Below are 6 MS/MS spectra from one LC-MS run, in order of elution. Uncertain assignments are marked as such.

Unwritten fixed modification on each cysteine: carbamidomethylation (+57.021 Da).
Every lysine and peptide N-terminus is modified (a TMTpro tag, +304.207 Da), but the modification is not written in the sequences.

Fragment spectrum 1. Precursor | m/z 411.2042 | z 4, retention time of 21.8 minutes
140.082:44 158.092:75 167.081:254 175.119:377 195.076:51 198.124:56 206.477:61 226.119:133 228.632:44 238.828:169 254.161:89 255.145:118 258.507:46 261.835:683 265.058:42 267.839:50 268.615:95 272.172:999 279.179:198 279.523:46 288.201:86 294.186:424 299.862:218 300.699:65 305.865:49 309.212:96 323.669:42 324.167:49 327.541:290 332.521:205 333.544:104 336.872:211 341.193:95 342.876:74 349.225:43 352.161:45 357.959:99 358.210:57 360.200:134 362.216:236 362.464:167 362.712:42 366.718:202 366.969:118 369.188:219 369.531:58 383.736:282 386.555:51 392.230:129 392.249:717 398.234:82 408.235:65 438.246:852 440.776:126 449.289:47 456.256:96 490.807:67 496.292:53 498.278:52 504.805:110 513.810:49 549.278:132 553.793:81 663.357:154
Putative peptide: RRPS[Phospho]PQPS[Phospho]PR
Assignment confidence: 99%
Modifications: phosphorylation on S4 and phosphorylation on S8; Chemical formula: C57[13C]7H111N21[15N]2O23P2; Precursor error: +0.2 ppm; Intensity explained: 45%; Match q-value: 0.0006; Taxon: Homo sapiens; Observed mass: 1640.788 Da
Labelled peaks: 158.092: y(1)-NH3 | 175.119: y(1) | 198.124: internal PQ-CO | 206.477: b(2)+++ | 226.119: internal PQ | 238.828: b(3)+++ | 254.161: y(2)-H2O | 255.145: y(2)-NH3 | 265.058: internal PS[Phospho] | 268.615: y(4)++ | 272.172: y(2) | 300.699: b(2)-NH3++ | 309.212: b(2)++ | 341.193: y(3)-H3PO4 | 349.225: b(3)-NH3++ | 369.531: b(6)+++ | 392.249: b(4)-H3PO4++ | 438.246: y(4)-H3PO4 | 440.776: b(5)-H3PO4++ | 504.805: b(6)-H3PO4++ | 553.793: b(6)++ | 663.357: y(6)-H3PO4

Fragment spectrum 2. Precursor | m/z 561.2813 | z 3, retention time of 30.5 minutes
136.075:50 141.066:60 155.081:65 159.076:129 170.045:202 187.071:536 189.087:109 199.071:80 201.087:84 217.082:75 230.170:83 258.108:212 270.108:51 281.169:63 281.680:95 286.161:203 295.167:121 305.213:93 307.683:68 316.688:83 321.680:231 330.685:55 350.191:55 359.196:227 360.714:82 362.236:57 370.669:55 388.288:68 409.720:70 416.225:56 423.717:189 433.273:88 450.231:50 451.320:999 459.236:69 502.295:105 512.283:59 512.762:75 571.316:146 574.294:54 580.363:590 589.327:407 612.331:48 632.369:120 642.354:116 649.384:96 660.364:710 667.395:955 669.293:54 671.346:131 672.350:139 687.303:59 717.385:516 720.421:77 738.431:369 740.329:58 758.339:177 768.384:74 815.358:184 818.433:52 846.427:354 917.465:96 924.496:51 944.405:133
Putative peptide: GAS[Phospho]SAGEASEK
Assignment confidence: 98%
Modifications: phosphorylation on S3; Chemical formula: C54[13C]14H115N14[15N]4O28P; Precursor error: +0.2 ppm; Intensity explained: 71%; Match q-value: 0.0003; Taxon: Homo sapiens; Observed mass: 1680.822 Da
Labelled peaks: 141.066: internal SA-H2O | 159.076: internal SA | 187.071: internal GE | 189.087: internal SE-CO | 199.071: internal SE-H2O | 201.087: internal EA | 217.082: internal SE | 258.108: internal AGE | 281.680: y(2)-H2O++ | 305.213: tag ion | 360.714: y(4)-H2O++ | 362.236: b(1) | 433.273: b(2) | 451.320: y(1) | 502.295: b(3)-H3PO4 | 580.363: y(2) | 589.327: b(4)-H3PO4 | 649.384: y(3)-H2O | 660.364: b(5)-H3PO4 | 667.395: y(3) | 669.293: b(4)-H2O | 687.303: b(4) | 717.385: b(6)-H3PO4 | 720.421: y(4)-H2O | 738.431: y(4) | 740.329: b(5)-H2O | 758.339: b(5) | 815.358: b(6) | 846.427: b(7)-H3PO4 | 917.465: b(8)-H3PO4 | 924.496: y(6) | 944.405: b(7)

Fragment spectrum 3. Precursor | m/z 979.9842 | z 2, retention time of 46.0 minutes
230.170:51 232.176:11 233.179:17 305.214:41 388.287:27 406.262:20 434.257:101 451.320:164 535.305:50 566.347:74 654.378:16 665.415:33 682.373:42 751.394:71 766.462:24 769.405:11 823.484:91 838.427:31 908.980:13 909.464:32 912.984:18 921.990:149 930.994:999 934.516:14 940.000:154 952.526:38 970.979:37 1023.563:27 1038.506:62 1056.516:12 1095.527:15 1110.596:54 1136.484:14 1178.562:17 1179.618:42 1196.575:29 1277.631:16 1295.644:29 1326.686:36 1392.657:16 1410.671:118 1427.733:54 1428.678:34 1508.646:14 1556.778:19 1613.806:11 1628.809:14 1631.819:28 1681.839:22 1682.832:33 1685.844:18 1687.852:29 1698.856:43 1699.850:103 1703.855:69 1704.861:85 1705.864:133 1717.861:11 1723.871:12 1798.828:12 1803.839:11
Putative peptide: ETFS[Phospho]SAEGTVDK
Assignment confidence: 50%
Also possible: ETFSS[Phospho]AEGTVDK - 45%
These differ only in where the modification sits.
Taxon: Homo sapiens; Observed mass: 1957.954 Da
Labelled peaks, assuming the first: 305.214: tag ion | 406.262: a(1) | 434.257: b(1) | 451.320: y(1) | 535.305: b(2) | 566.347: y(2) | 654.378: a(3) | 665.415: y(3) | 682.373: b(3) | 751.394: b(4)-H3PO4 | 766.462: y(4) | 823.484: y(5) | 838.427: b(5)-H3PO4 | 909.464: b(6)-H3PO4 | 930.994: parent-H3PO4++ | 934.516: y(6)-H2O | 952.526: y(6) | 970.979: parent-H2O++ | 1023.563: y(7) | 1038.506: b(7)-H3PO4 | 1095.527: b(8)-H3PO4 | 1110.596: y(8) | 1136.484: b(7) | 1179.618: y(9)-H3PO4 | 1196.575: b(9)-H3PO4 | 1295.644: b(10)-H3PO4 | 1326.686: y(10)-H3PO4 | 1410.671: b(11)-H3PO4 | 1427.733: y(11)-H3PO4 | 1508.646: b(11)

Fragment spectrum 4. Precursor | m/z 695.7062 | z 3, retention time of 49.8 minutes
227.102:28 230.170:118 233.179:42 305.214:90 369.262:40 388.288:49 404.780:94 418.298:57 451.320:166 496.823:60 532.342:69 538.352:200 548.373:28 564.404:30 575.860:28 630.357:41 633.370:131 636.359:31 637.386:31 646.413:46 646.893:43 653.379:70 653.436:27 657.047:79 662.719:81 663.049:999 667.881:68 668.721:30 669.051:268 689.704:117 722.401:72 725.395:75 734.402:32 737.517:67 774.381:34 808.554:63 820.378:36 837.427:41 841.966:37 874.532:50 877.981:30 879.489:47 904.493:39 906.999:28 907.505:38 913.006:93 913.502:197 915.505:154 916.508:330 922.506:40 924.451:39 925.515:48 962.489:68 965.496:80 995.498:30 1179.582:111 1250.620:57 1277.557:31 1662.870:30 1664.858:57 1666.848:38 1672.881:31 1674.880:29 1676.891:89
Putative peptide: KAPSASDS[Phospho]DSK
Assignment confidence: 99%
Modifications: phosphorylation on S8; Chemical formula: C67[13C]21H149N16[15N]6O32P; Precursor error: -0.2 ppm; Intensity explained: 52%; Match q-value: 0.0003; Taxon: Homo sapiens; Observed mass: 2084.097 Da
Labelled peaks: 305.214: tag ion | 369.262: b(1)++ | 404.780: b(2)++ | 451.320: y(1) | 496.823: b(4)++ | 532.342: b(5)++ | 538.352: y(2) | 575.860: b(6)++ | 633.370: b(7)++ | 653.379: y(3) | 663.049: parent-H3PO4+++ | 667.881: b(8)-H3PO4++ | 689.704: parent-H2O+++ | 722.401: y(4)-H3PO4 | 725.395: b(9)-H3PO4++ | 737.517: b(1) | 774.381: b(9)++ | 808.554: b(2) | 820.378: y(4) | 837.427: y(5)-H3PO4 | 924.451: y(6)-H3PO4 | 995.498: y(7)-H3PO4 | 1179.582: y(9)-H3PO4 | 1250.620: y(10)-H3PO4 | 1277.557: y(9)

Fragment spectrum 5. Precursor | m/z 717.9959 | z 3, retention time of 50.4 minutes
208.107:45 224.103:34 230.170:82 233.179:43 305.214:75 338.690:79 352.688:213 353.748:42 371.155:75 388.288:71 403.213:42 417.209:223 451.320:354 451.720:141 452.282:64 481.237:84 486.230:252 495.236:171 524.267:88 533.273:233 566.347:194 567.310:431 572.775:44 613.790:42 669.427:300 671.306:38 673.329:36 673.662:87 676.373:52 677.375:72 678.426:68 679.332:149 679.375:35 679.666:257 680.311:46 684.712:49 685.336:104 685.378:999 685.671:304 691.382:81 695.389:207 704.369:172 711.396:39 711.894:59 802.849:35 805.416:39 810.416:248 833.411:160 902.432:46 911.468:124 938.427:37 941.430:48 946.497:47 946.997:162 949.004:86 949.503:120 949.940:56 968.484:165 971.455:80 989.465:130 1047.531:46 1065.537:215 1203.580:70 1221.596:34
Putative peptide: FDHES[Phospho]SPGTDEDK
Assignment confidence: 80%
Also possible: FDHESS[Phospho]PGTDEDK - 20%
These differ only in where the modification sits.
Taxon: Homo sapiens; Observed mass: 2150.966 Da
Labelled peaks, assuming the first: 305.214: tag ion | 352.688: b(3)++ | 371.155: internal PGTD | 417.209: b(4)++ | 451.320: y(1) | 451.720: b(5)-H3PO4++ | 452.282: b(1) | 495.236: b(6)-H3PO4++ | 524.267: y(7)-H2O++ | 533.273: y(7)++ | 566.347: y(2) | 567.310: b(2) | 676.373: a(3) | 677.375: y(3)-H2O | 680.311: b(10)-H3PO4++ | 685.336: parent-H3PO4+++ | 695.389: y(3) | 704.369: b(3) | 805.416: a(4) | 810.416: y(4) | 833.411: b(4) | 902.432: b(5)-H3PO4 | 911.468: y(5) | 968.484: y(6) | 989.465: b(6)-H3PO4 | 1047.531: y(7)-H2O | 1065.537: y(7) | 1221.596: y(9)-H3PO4

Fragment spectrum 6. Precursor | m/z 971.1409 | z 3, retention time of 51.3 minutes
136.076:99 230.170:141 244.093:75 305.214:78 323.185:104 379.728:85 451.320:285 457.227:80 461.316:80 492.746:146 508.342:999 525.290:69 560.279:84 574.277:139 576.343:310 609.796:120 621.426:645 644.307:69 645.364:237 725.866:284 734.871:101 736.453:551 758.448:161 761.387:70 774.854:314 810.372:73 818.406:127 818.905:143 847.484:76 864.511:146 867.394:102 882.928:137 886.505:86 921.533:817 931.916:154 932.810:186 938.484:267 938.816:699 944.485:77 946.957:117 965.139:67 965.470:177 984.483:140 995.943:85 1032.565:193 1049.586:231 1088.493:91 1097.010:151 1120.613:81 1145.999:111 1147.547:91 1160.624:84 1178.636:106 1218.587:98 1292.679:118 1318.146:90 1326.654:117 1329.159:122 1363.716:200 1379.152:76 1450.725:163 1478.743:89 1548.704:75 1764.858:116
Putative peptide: RDS[Phospho]LGAYASQDANEQGQDLGK
Assignment confidence: 99%
Modifications: phosphorylation on S3; Chemical formula: C106[13C]14H194N31[15N]4O46P; Precursor error: +0.1 ppm; Intensity explained: 89%; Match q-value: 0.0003; Taxon: Homo sapiens; Observed mass: 2910.401 Da
Labelled peaks: 136.076: Imm-Y | 244.093: internal QD | 305.214: tag ion | 323.185: b(3)-H3PO4++ | 379.728: b(4)-H3PO4++ | 451.320: y(1) | 457.227: b(5)++ | 461.316: b(1) | 492.746: b(6)++ | 508.342: y(2) | 574.277: b(7)++ | 576.343: b(2) | 609.796: b(8)++ | 621.426: y(3) | 644.307: b(9)-H2O++ | 645.364: b(3)-H3PO4 | 725.866: b(11)-H3PO4++ | 736.453: y(4) | 758.448: b(4)-H3PO4 | 761.387: b(12)-H3PO4++ | 774.854: b(11)++ | 810.372: b(12)++ | 818.406: b(13)-H3PO4++ | 818.905: b(13)-H3PO4++ iso1 | 847.484: y(5)-NH3 | 864.511: y(5) | 867.394: b(13)++ | 886.505: b(6)-H3PO4 | 921.533: y(6) | 931.916: b(14)++ | 938.484: parent-H3PO4+++ | 938.816: parent-H3PO4+++ iso1 | 946.957: b(15)-H3PO4++ | 965.139: parent-H2O+++ | 965.470: parent-NH3+++ | 984.483: b(6) | 995.943: b(15)++ | 1032.565: y(7)-NH3 | 1049.586: y(7) | 1088.493: b(17)++ | 1097.010: b(18)-H3PO4++ | 1120.613: b(8)-H3PO4 | 1145.999: b(18)++ | 1147.547: b(7) | 1160.624: y(8)-H2O | 1178.636: y(8) | 1218.587: b(8) | 1292.679: y(9) | 1363.716: y(10) | 1450.725: b(11)-H3PO4 | 1478.743: y(11) | 1548.704: b(11) | 1764.858: y(14)

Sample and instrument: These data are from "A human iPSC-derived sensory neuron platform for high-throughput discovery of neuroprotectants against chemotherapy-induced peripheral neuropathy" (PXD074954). The sample derives from Homo sapiens. Sample conditions: run type: fraction series; extract: Fe-NTA phosphopeptide enrichment; fraction: 9. Enzyme: trypsin. The measurements used Orbitrap Ascend as the mass spectrometer and HCD for fragmentation.